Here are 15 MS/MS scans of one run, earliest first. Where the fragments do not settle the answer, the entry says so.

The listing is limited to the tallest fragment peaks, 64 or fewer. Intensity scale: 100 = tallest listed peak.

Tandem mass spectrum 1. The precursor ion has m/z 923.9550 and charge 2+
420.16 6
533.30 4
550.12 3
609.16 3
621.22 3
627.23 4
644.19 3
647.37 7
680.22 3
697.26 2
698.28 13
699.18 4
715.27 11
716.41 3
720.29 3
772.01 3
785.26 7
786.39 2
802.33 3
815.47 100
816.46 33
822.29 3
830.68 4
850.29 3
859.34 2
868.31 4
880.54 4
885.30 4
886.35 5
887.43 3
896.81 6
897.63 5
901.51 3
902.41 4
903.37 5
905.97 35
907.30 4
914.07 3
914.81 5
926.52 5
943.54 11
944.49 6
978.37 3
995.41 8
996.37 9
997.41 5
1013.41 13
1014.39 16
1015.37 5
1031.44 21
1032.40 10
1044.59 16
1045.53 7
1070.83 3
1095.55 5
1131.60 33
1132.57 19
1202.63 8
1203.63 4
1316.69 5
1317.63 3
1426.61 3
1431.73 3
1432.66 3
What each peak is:
mz,ion
420.16,y4
533.30,y5 +L
647.37,y6 +N
815.47,y8 +PA
943.54,y9 +Q
1044.59,y10 +T
1131.60,y11 +S
1202.63,y12 +A
1316.69,y13 +N
1431.73,y14 +D
644.19,b6
715.27,b7 +A
802.33,b8 +S
903.37,b9 +T
1031.44,b10 +Q
1426.61,b14
926.52,y9-NH3
627.23,b6-NH3
697.26,b7-H2O
698.28,b7-NH3
785.26,b8-NH3
885.30,b9-H2O
886.35,b9-NH3
1013.41,b10-H2O
1014.39,b10-NH3
699.18,b7-NH3 isotope
786.39,b8-NH3 isotope
816.46,y8 isotope
887.43,b9-NH3 isotope
944.49,y9 isotope
1015.37,b10-NH3 isotope
1032.40,b10 isotope
1045.53,y10 isotope
1132.57,y11 isotope
1203.63,y12 isotope
1317.63,y13 isotope
1432.66,y14 isotope
Best candidate: GEVEDNASTQPANLTTAK picked at isotope +1
Estimated probability: 99%

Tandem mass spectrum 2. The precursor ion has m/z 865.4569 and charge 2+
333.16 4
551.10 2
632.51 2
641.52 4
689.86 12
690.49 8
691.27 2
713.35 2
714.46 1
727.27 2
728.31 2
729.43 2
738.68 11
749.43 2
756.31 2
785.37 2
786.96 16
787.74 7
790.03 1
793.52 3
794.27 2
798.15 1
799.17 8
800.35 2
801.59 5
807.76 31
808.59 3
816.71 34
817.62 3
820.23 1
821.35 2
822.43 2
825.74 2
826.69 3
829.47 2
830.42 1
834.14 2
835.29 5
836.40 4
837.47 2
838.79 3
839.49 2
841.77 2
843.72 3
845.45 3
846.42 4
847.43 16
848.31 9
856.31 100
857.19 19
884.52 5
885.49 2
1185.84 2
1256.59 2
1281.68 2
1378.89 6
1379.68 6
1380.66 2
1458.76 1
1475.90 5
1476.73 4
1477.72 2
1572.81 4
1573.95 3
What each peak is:
mz,ion
845.45,y9
641.52,y14²⁺
1378.89,y15 +P
689.86,y15²⁺
1475.90,y16 +P
1572.81,y17 +P
786.96,y17²⁺
884.52,b9
1185.84,b12 +PGF
807.76,b17²⁺
333.16,b3-H2O
738.68,y16²⁺ or b8-H2O
856.31,prec-H2O²⁺
885.49,b9 isotope
1476.73,y16 isotope
1573.95,y17 isotope
Best candidate: RPPPPGPGQPGFASGGRP picked at isotope +1
Estimated probability: 99%

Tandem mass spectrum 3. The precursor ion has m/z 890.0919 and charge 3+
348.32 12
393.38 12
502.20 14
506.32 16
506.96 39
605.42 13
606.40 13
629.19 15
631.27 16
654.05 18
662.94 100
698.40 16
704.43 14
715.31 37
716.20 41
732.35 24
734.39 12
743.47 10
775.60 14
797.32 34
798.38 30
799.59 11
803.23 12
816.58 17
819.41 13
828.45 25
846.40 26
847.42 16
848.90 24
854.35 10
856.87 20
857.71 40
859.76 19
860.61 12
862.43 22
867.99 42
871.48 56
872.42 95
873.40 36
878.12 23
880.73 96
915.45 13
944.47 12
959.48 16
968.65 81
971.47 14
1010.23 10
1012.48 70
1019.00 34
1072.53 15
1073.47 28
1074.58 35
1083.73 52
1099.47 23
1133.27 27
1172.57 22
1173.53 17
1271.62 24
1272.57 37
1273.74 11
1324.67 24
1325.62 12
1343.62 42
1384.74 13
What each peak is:
mz,ion
915.45,y9
1012.48,y10 +P
506.96,y10²⁺
1099.47,y11 +S
1324.67,y13 +PQ
662.94,y13²⁺
698.40,y14²⁺ +A
848.90,y17²⁺ +TAE
968.65,y20²⁺ +PAA
1019.00,y21²⁺ +T
1083.73,y22²⁺ +E
1133.27,y23²⁺ +V
502.20,b5
631.27,b6 +E
732.35,b7 +T
971.47,b10 +PAA
1072.53,b11 +T
1272.57,b13 +AE
1343.62,b14 +A
828.45,b17²⁺ +PQS
819.41,b17-H2O²⁺
867.99,b18-H2O²⁺
1273.74,b13 isotope
1325.62,y13 isotope
Best candidate: MAEAVETPAATAEAPQSPPPAEESASK picked at isotope +1
Estimated probability: 90%

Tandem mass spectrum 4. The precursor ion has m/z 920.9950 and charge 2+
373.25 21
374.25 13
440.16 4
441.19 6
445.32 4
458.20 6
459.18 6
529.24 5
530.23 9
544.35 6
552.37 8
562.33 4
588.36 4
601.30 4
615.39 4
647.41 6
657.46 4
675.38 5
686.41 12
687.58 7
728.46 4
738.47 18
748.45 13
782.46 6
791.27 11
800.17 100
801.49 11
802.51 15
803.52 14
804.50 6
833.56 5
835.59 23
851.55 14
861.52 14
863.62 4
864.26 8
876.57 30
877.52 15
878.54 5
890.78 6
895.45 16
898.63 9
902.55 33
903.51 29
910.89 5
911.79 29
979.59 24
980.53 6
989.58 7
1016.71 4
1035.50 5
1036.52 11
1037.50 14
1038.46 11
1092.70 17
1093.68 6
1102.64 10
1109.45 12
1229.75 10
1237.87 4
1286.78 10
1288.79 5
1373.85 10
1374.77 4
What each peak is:
mz,ion
552.37,y4
738.47,y6 +GE
851.55,y7 +L
979.59,y8 +Q
1092.70,y9 +I
1229.75,y10 +H
615.39,y10²⁺
1286.78,y11 +G
1373.85,y12 +S
800.17,y14²⁺ +PQ
835.59,y15²⁺ +A
864.26,y16²⁺ +G
748.45,b8
861.52,b9 +I
989.58,b10 +Q
1102.64,b11 +L
1288.79,b13 +GE
911.79,prec-H2O²⁺
980.53,y8 isotope
1093.68,y9 isotope
1374.77,y12 isotope
Best candidate: IGAPQSGHIQLGETLYR picked at isotope +1
Estimated probability: 99%

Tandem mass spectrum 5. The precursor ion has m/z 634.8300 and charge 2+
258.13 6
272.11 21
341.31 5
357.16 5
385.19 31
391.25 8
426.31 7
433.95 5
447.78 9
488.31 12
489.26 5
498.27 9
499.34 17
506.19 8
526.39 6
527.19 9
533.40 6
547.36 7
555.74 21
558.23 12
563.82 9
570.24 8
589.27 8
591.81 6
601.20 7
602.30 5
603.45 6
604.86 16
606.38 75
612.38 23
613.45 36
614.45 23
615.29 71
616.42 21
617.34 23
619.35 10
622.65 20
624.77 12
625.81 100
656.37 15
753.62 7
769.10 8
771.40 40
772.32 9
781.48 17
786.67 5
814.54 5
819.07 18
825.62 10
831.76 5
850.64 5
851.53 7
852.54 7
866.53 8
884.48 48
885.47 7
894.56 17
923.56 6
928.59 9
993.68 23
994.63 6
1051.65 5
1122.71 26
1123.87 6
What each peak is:
mz,ion
426.31,y4
656.37,y6 +TE
771.40,y7 +D
884.48,y8 +L
499.34,y9²⁺ +L
272.11,b2 +(+43.01)-DL
385.19,b3 +L
498.27,b4 +L
613.45,b5 +D
1051.65,b9
1122.71,b10 +A
866.53,y8-H2O
357.16,a3
625.81,prec-H2O²⁺
772.32,y7 isotope
885.47,y8 isotope
1123.87,b10 isotope
Best candidate: (+43.01)-DLLLDTEAHAK
Estimated probability: 75%

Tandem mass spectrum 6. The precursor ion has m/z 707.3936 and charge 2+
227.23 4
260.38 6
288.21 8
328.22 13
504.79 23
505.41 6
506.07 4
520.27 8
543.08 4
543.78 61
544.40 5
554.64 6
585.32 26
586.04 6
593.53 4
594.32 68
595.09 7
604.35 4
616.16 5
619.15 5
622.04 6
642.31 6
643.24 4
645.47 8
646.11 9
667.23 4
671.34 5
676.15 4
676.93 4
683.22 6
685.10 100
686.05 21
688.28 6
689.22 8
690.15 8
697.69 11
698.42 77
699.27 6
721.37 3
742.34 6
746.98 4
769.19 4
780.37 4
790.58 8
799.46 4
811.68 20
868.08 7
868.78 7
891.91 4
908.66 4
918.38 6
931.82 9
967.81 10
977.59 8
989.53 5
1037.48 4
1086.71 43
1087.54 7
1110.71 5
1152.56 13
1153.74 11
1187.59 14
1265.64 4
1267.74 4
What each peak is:
mz,ion
604.35,y5
790.58,y6 +W
918.38,y7 +Q
989.53,y8 +A
1086.71,y9 +P
543.78,y9²⁺
1187.59,y10 +T
594.32,y10²⁺
227.23,b2 +LL
328.22,b3 +T
1267.74,b11
585.32,y10-H2O²⁺
698.42,prec-H2O²⁺
1087.54,y9 isotope
Best candidate: LLTPAQWQQ(+0.98)VTK
Estimated probability: 35%
Next best: LLTPAQWQ(+0.98)QVTK, probability 30%; LLTPAQ(+0.98)WQQVTK, probability 30%

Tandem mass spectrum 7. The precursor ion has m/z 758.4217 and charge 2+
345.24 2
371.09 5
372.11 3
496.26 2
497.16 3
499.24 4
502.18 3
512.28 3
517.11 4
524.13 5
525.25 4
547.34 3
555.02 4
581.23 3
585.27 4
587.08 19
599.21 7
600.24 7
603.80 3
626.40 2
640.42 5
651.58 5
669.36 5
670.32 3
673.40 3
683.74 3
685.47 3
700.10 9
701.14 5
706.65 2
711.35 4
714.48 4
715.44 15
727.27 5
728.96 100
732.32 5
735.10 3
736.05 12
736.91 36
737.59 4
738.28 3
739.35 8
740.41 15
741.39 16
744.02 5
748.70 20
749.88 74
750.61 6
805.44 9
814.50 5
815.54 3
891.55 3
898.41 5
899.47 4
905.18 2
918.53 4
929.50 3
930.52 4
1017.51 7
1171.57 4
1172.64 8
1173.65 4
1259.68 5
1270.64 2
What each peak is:
mz,ion
345.24,y3 +VAR
805.44,y7
918.53,y8 +L
1017.51,y9 +V
1259.68,y11 +IE
499.24,b4
711.35,b6 +VL
1171.57,b10
1270.64,b11 +V
581.23,b5-NH3
749.88,prec-H2O²⁺
Best candidate: (+43.01)-GRIEVLPYAEVAR
Estimated probability: 50%

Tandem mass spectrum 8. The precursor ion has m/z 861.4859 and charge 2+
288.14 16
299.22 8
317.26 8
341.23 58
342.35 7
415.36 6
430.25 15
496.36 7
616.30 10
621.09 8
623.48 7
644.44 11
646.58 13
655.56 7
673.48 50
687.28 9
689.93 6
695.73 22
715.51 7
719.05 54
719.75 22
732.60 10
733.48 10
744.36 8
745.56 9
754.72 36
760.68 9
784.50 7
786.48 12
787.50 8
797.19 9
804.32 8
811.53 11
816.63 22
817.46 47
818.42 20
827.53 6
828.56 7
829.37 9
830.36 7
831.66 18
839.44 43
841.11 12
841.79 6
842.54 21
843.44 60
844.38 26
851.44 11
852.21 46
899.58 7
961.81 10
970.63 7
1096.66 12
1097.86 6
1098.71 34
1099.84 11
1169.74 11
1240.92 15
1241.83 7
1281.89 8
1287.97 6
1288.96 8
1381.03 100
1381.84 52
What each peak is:
mz,ion
341.23,y3 +PPK
715.51,y6 +QFV
961.81,y8 +VF
1098.71,y9 +H
1169.74,y10 +A
1240.92,y11 +A
621.09,y11²⁺
719.05,y13²⁺ +PV
754.72,y14²⁺ +A
811.53,y15²⁺ +N
623.48,b7
760.68,b8 +H
1281.89,b12
1381.03,b13 +V
841.79,b9-H2O
842.54,b9-NH3
831.66,a9
852.21,prec-H2O²⁺
1099.84,y9 isotope
1241.83,y11 isotope
1381.84,b13 isotope
Best candidate: VNAPVAAHVFQFVPPK picked at isotope +1
Estimated probability: 99%

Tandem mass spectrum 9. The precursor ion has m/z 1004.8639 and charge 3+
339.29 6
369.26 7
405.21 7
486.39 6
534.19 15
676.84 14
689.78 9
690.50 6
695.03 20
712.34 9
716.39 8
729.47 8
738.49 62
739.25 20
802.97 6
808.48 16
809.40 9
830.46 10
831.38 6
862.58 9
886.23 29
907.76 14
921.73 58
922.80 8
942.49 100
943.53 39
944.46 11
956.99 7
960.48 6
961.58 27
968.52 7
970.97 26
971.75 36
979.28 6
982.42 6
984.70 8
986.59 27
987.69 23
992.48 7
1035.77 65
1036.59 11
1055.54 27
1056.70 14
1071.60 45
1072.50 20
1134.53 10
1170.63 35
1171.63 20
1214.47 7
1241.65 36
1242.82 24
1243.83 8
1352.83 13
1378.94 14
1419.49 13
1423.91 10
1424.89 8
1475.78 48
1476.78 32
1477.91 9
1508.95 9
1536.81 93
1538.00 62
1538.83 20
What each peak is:
mz,ion
716.39,y6
942.49,y8 +PE
1071.60,y9 +E
1170.63,y10 +V
1241.65,y11 +A
689.78,y12²⁺ +H
1475.78,y13 +P
738.49,y13²⁺
830.46,y15²⁺ +AL
979.28,y18²⁺ +PAE
1055.54,b11
1352.83,b14 +PAE
712.34,b15²⁺ +A
1536.81,b16 +L
921.73,b19²⁺ +PHA
970.97,b20²⁺ +V
1035.77,b21²⁺ +E
676.84,b14²⁺ or y19³⁺
808.48,b17-H2O²⁺ or y23³⁺
886.23,b18²⁺ or y16-H2O²⁺
1134.53,b12-H2O or y22²⁺
1419.49,y27²⁺ or b28²⁺
943.53,y8 isotope
1056.70,b11 isotope
1072.50,y9 isotope
1171.63,y10 isotope
1242.82,y11 isotope
1476.78,y13 isotope
1538.00,b16 isotope
Best candidate: SSVLSDRPAAAPAEALPHAVEPEMTPLVR picked at isotope +1
Estimated probability: 99%

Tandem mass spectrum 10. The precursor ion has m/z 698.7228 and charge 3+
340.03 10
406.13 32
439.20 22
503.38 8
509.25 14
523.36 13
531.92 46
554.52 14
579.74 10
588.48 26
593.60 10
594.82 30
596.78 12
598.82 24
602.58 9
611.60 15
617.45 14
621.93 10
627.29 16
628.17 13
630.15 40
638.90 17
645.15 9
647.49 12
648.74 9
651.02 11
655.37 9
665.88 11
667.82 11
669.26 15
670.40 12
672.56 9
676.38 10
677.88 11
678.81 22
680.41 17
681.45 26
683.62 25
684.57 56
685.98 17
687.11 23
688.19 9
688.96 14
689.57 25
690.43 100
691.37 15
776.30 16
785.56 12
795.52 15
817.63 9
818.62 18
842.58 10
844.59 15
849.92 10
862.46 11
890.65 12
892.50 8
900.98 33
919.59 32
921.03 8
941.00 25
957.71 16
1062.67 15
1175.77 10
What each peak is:
mz,ion
593.60,y5
690.43,y6 +P
818.62,y7 +Q
919.59,y8 +T
900.98,y16²⁺
957.71,y17²⁺ +L
862.46,b7
1062.67,b9 +EA
531.92,b9²⁺
1175.77,b10 +I
588.48,b10²⁺
630.15,b11-H2O²⁺
638.90,b11²⁺ or y17³⁺
844.59,y15²⁺ or b7-H2O
691.37,y6 isotope
Best candidate: (+43.01)-HLILARDEAITQPSFLAR
Estimated probability: 85%

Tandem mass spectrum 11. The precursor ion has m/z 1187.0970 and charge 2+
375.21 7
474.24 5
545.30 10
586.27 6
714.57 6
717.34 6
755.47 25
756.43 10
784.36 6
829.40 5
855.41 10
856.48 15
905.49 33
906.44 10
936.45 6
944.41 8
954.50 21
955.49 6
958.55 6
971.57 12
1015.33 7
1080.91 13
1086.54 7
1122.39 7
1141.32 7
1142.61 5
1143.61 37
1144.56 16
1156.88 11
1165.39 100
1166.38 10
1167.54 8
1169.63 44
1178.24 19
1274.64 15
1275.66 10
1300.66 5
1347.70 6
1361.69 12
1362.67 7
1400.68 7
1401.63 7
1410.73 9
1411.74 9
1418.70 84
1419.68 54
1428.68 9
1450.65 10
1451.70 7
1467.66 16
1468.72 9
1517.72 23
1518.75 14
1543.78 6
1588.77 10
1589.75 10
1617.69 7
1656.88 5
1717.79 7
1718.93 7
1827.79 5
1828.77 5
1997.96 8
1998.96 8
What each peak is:
mz,ion
375.21,y3 +LSR
474.24,y4 +V
545.30,y5 +A
755.47,y7 +PI
856.48,y8 +T
971.57,y9 +D
1086.54,y10 +D
1143.61,y11 +G
1274.64,y12 +M
1361.69,y13 +S
1418.70,y14 +G
1517.72,y15 +V
1588.77,y16 +A
1717.79,y17 +E
1080.91,y22²⁺
784.36,b8
855.41,b9 +A
954.50,b10 +V
1617.69,b17
1827.79,b19 +PI
1997.96,b21 +AV
1400.68,y14-H2O
936.45,b10-H2O
955.49,b10 isotope
1144.56,y11 isotope
1275.66,y12 isotope
1362.67,y13 isotope
1419.68,y14 isotope
1518.75,y15 isotope
1589.75,y16 isotope
1718.93,y17 isotope
1828.77,b19 isotope
1998.96,b21 isotope
Best candidate: VLAEGGQEAVGSMGDDTPIAVLSR picked at isotope +1
Estimated probability: 99%

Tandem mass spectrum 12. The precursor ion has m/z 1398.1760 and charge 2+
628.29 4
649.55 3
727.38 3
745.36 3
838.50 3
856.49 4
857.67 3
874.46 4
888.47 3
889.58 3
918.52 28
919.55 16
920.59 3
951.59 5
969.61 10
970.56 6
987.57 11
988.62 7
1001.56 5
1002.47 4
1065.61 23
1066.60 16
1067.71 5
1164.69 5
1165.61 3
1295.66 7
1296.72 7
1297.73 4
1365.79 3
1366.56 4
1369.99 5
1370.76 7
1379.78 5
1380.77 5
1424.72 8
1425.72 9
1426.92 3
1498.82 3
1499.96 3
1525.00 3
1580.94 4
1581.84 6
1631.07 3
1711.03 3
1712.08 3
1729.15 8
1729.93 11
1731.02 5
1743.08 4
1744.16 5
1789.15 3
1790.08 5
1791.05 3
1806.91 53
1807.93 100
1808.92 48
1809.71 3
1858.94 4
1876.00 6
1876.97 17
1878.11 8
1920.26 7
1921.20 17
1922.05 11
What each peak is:
mz,ion
649.55,y5
918.52,y8 +PGD
1065.61,y9 +M(+15.99)
1164.69,y10 +V
1295.66,y11 +M
1424.72,y12 +E
1580.94,y14 +GV
1806.91,y16 +PE
745.36,b8
874.46,b9 +E
987.57,b10 +L
1498.82,b15
1876.00,b18 +MVM(+15.99)
628.29,b7-H2O
727.38,b8-H2O
856.49,b9-H2O
969.61,b10-H2O
1711.03,b17-H2O
919.55,y8 isotope
988.62,b10 isotope
1165.61,y10 isotope
1296.72,y11 isotope
1425.72,y12 isotope
1499.96,b15 isotope
1712.08,b17-H2O isotope
Best candidate: TTDVTGAVELPEGVEMVM(+15.99)PGDNIQFK picked at isotope +2
Estimated probability: 80%
Next best: TTDVTGAVELPEGVEMVM(+15.99)PGDN(+0.98)IQFK picked at isotope +1, probability 10%

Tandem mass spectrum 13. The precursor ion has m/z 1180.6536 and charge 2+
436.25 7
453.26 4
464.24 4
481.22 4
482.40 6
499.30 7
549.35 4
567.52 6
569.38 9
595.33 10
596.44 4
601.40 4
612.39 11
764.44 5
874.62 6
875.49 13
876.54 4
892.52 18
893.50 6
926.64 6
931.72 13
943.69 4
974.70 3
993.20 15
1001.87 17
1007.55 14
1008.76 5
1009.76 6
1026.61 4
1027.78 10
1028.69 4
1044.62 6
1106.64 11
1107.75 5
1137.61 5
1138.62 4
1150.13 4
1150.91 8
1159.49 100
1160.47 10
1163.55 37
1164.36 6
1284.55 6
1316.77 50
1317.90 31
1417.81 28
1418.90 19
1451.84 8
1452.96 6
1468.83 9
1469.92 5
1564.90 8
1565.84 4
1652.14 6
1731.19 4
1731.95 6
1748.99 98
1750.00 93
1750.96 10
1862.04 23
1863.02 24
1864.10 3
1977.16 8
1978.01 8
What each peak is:
mz,ion
601.40,y6
764.44,y7 +Y
892.52,y8 +Q
1007.55,y9 +D
1106.64,y10 +V
1316.77,y12 +PI
1417.81,y13 +T
1564.90,y14 +F
1748.99,y16 +PS
1862.04,y17 +L
931.72,y17²⁺
1977.16,y18 +D
499.30,b4
612.39,b5 +L
943.69,b8 +PSF
1044.62,b9 +T
1468.83,b13
1001.87,b18²⁺
874.62,y8-H2O
481.22,b4-H2O
482.40,b4-NH3
595.33,b5-NH3
926.64,b8-NH3
1026.61,b9-H2O
1451.84,b13-NH3
596.44,b5-NH3 isotope
893.50,y8 isotope
1107.75,y10 isotope
1317.90,y12 isotope
1418.90,y13 isotope
1452.96,b13-NH3 isotope
1469.92,b13 isotope
1565.84,y14 isotope
1750.00,y16 isotope
1863.02,y17 isotope
1978.01,y18 isotope
Best candidate: (+43.01)-KLVDLPSFTPIVDQYGNAIVK
Estimated probability: 90%

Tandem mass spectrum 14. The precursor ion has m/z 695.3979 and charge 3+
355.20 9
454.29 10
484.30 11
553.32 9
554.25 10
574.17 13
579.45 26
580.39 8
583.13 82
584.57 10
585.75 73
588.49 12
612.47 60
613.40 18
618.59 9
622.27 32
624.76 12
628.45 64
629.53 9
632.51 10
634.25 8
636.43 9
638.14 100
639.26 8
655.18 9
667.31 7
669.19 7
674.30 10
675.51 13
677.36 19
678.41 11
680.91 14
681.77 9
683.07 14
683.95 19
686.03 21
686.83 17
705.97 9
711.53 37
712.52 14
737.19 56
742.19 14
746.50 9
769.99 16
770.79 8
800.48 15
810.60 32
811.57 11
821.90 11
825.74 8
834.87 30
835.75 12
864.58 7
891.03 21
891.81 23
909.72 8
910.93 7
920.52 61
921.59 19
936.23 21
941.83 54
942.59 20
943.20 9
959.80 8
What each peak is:
mz,ion
612.47,y6
711.53,y7 +V
810.60,y8 +V
909.72,y9 +V
583.13,y12²⁺ +PSA
632.51,y13²⁺ +V
936.23,y18²⁺
920.52,b8
588.49,b11²⁺ +PSA
638.14,b12²⁺ +V
737.19,b14²⁺ +VV
454.29,a4
579.45,b11-H2O²⁺ or b5
613.40,y6 isotope
712.52,y7 isotope
811.57,y8 isotope
921.59,b8 isotope
Best candidate: (+43.01)-LGHMPELVPSAVVVPAGIVR
Estimated probability: 30%

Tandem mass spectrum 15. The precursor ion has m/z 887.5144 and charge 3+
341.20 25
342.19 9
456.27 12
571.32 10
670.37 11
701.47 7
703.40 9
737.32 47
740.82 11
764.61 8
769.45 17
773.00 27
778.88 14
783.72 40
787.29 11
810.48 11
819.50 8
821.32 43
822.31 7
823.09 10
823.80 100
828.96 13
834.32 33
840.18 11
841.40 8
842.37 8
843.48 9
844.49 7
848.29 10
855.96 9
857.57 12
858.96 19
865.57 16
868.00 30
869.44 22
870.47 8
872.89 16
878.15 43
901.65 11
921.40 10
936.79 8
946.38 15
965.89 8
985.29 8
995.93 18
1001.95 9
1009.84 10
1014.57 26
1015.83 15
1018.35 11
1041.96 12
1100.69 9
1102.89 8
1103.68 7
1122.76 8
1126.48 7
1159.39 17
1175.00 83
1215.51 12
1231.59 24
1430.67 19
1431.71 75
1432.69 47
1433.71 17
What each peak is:
mz,ion
456.27,y4
571.32,y5 +D
670.37,y6 +V
769.45,y7 +V
823.80,y15²⁺
936.79,y17²⁺ +IL
1018.35,y18²⁺ +Y
1126.48,y20²⁺ +SE
1175.00,y21²⁺ +P
783.72,y21³⁺
1231.59,y22²⁺ +I
821.32,y22³⁺
901.65,b8
1014.57,b9 +L
810.48,b14²⁺
946.38,b17²⁺ +TGI
995.93,b18²⁺ +V
1102.89,b20²⁺ +VD
1159.39,b21²⁺ +I
865.57,y8-NH3
Best candidate: VVIPSEYILPPKPWTGIVVDIPAR picked at isotope +1
Estimated probability: 99%

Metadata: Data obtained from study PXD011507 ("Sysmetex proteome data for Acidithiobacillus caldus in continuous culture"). The sample was obtained from Acidithiobacillus caldus. Reference proteome of the acidophilic sulfur-oxidising bacterium Acidithiobacillus caldus grown axenically in continuous culture, part of a biomining project studying planktonic and biofilm cells of single and mixed acidophile cultures on chalcopyrite. Sample conditions: strain: DSM 8584; genome: GCF_000175575.2; setting: axenic continuous culture, 38 °C; medium: Mackintosh basal salt medium with 5 mM potassium tetrathionate, pH 2.0. The protease here was trypsin. Fragmentation by CID; spectra measured on LTQ Orbitrap Elite. MS2 resolution: low (0.5 m/z tolerance).